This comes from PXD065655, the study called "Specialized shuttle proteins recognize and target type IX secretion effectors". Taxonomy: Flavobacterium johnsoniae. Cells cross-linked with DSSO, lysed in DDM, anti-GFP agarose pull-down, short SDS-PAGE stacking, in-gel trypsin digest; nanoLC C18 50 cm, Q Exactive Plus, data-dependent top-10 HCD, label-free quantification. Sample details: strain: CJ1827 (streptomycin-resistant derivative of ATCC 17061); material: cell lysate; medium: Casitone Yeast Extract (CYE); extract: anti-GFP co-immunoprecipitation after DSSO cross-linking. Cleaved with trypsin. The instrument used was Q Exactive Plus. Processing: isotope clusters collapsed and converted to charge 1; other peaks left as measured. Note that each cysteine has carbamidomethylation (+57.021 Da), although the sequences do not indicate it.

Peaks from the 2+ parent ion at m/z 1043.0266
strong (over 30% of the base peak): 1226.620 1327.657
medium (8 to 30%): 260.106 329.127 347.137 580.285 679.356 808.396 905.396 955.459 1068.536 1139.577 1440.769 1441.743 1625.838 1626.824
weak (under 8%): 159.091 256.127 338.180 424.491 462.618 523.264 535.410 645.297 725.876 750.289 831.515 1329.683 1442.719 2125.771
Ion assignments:
- 338.180: y2 +YR
- 523.264: y4 +GQ
- 580.285: y5 +G
- 679.356: y6 +V
- 808.396: y7 +E
- 955.459: y8 +F
- 1068.536: y9 +L
- 1139.577: y10 +A
- 1226.620: y11 +S
- 1327.657: y12 +T
- 1440.769: y13 +I
- 1625.838: y15 +GQ
- 260.106: b2 +VC
- 347.137: b3 +S
- 645.297: b6 +LGQ
- 329.127: b3-H2O
Sequences that fit:
1. VCSLGQITSALFEVGGQYR (99%)
Theoretical neutral mass: 2084.0361 Da
Precursor error: +1.2 ppm
Cleavages seen: 14 of 18